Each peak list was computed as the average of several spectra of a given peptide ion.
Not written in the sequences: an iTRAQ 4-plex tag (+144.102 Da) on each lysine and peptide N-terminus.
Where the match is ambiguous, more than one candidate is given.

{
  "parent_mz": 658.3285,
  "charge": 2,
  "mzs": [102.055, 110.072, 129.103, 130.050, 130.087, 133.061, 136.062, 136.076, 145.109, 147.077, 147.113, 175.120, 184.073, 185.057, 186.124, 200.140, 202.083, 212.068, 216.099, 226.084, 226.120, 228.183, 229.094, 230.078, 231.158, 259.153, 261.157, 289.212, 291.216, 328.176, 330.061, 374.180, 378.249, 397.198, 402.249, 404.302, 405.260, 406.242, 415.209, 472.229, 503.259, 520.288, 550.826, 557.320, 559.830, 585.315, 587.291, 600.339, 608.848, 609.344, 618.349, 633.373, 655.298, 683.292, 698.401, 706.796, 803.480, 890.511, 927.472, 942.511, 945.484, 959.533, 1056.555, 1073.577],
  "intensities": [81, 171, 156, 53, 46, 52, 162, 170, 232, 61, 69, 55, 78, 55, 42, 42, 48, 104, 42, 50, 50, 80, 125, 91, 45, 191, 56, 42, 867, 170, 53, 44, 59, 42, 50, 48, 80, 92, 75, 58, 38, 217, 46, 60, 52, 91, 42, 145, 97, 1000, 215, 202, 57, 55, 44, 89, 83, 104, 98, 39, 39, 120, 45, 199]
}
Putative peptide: NS(ph)SGIINDK [probable]
PTMs: phosphorylation on S2
Calculated monoisotopic mass: 1314.6424 Da
Share of listed intensity explained: 55%
Backbone bonds with an ion: 7 of 8
Identified fragments:
m/z 145.11: cleaved tag
m/z 202.08: internal-ND-CO
m/z 230.08: internal-ND
m/z 231.16: a1
m/z 259.15: b1
m/z 291.22: y1
m/z 328.18: b2-H3PO4
m/z 406.24: y2
m/z 415.21: b3-H3PO4
m/z 472.23: b4-H3PO4
m/z 503.26: y3-NH3
m/z 520.29: y3
m/z 585.32: b5-H3PO4
m/z 609.34: precursor-H3PO4²⁺
m/z 633.37: y4
m/z 655.30: a5
m/z 683.29: b5
m/z 698.40: b6-H3PO4
m/z 803.48: y6
m/z 890.51: y7
m/z 927.47: b8-H3PO4
m/z 959.53: y8-H3PO4

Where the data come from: The sample is from Plasmodium falciparum. Fragmentation was done with HCD.